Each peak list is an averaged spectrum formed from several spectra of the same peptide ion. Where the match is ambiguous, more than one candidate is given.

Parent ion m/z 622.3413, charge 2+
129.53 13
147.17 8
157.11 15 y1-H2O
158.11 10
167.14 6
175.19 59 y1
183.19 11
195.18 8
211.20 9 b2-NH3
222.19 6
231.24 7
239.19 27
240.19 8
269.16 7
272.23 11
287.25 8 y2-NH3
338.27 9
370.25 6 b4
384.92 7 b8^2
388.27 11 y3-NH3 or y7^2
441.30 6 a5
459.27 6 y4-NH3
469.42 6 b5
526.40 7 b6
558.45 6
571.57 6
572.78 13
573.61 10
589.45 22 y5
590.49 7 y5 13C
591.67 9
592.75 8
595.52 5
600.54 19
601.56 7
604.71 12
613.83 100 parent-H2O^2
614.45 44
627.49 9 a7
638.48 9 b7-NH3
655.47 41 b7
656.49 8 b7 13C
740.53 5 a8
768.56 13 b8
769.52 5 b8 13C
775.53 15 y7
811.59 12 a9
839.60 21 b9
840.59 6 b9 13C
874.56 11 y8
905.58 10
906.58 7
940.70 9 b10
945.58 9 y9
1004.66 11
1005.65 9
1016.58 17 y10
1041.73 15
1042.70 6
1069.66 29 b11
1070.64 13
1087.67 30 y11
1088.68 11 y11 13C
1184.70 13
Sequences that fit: {"RAAAVGELATER": "confident"}
Molecular formula: C51H90N18O18
Intensity explained: 60%
Cleavages seen: 11 of 11

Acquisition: Origin (species): Zea mays. MS/MS fragmentation: HCD. MS2 resolution: low (0.5 m/z tolerance).